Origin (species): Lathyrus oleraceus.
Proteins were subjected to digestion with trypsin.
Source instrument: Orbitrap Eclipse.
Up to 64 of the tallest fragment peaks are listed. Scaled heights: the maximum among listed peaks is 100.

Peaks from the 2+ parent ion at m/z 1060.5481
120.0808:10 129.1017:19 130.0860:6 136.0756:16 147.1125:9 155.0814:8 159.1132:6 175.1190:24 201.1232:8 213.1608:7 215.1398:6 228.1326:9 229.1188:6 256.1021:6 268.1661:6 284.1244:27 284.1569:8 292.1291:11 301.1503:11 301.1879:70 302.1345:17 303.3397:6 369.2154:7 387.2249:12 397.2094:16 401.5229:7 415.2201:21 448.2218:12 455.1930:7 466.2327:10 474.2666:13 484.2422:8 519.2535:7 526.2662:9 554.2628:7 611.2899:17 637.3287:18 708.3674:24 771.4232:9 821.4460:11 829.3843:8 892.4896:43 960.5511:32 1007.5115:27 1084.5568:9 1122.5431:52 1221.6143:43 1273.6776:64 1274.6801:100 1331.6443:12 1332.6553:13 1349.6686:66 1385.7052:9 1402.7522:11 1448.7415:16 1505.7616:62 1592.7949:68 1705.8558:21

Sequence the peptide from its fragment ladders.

At charge 2+, a precursor m/z of 1060.5481 gives a neutral mass of 2119.082 Da.

Stepping through the y ions from the C-terminus, beginning from water plus a proton (19.018):
y1 175.1190: +156.1012 = R
y(n) 474.2666: +299.1476 = possibly L/I + W (order not shown)
y(n) 637.3287: +163.0621 = Y
y(n) 708.3674: +71.0387 = A
y(n) 821.4460: +113.0786 = L/I
y(n) 892.4896: +71.0436 = A
y(n) 1007.5115: +115.0219 = D
y(n) 1122.5431: +115.0316 = D
y(n) 1221.6143: +99.0712 = V
y(n) 1349.6686: +128.0543 = Q
y(n) 1448.7415: +99.0729 = V
y(n) 1505.7616: +57.0201 = G
y(n) 1592.7949: +87.0333 = S
Subtract the last y ion from the whole peptide (MH+): 527.29 = a gap, not read here

The b ions, taken from the N-terminus, build up from a proton (1.007):
b2 229.1188: +228.1115 = possibly D + L/I, or E + V, or M + P (order not shown)
b4 415.2201: +186.1013 = possibly S + V (order not shown)
b(n) 771.4232: +356.2031 = a gap, not read here

Given the precursor mass, the b ion at 415.2201 and the y ion at 1592.7949 break bonds that are 113.08 apart: L/I

So far the sequence reads [228.1115 Da][186.1013 Da]LSGVQVDDALAY[299.1476 Da]R, with masses in place of the unread parts. I and L are not distinguished.

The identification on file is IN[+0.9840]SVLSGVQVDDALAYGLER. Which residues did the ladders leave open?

The gap of 228.1115 is IN[+0.9840], calculated 228.111.
The gap of 186.1013 is SV, calculated 186.100.
The gap of 299.1476 is GLE, calculated 299.148.
Total: 2119.080 Da calculated, 2119.082 Da from the precursor.

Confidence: high
Explained peaks: 136.0756 Imm-Y; 175.1190 y1; 201.1232 a2; 213.1608 internal VL; 228.1326 internal VQ; 229.1188 b2; 284.1244 internal N[+0.9840]SV-H2O; 292.1291 internal AYG; 302.1345 internal N[+0.9840]SV; 387.2249 a4; 397.2094 b4-H2O; 415.2201 b4; 474.2666 y4; 637.3287 y5; 708.3674 y6; 771.4232 b8; 821.4460 y7; 892.4896 y8; 1007.5115 y9; 1122.5431 y10; 1221.6143 y11; 1331.6443 y12-H2O; 1332.6553 y12-NH3; 1349.6686 y12; 1448.7415 y13; 1505.7616 y14; 1592.7949 y15; 1705.8558 y16